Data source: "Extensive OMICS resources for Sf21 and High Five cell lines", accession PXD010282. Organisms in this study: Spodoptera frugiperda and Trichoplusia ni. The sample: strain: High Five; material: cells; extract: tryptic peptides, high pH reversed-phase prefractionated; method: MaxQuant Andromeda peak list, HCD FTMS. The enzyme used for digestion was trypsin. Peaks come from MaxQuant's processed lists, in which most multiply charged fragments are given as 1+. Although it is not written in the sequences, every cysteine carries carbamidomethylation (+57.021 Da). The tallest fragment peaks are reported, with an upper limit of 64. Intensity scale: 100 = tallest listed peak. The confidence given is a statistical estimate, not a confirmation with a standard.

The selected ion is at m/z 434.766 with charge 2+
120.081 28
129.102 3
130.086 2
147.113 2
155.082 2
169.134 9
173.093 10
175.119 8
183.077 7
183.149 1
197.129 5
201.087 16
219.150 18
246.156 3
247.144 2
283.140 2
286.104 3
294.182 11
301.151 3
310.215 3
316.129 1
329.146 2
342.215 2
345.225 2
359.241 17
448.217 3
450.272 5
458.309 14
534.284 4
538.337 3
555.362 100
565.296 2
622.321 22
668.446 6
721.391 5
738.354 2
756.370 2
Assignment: EALPVLAR, probability 0.99
Modified residues: none | Elemental formula: C39H69N11O11 | Monoisotopic mass: 867.5178 Da | Backbone bonds with an ion: 6 of 7 | Precursor neutral mass: 867.517 Da | Stretches of unproven order: E1-A2
Explained peaks: 175.119 (y1); 246.156 (y2); 359.241 (y3); 458.309 (y4); 555.362 (y5); 668.446 (y6); 201.087 (b2); 342.215 (y3-NH3); 538.337 (y5-NH3); 183.077 (b2-H2O); 173.093 (a2); 169.134 (internal PV-CO); 197.129 (internal PV); 310.215 (internal LPV)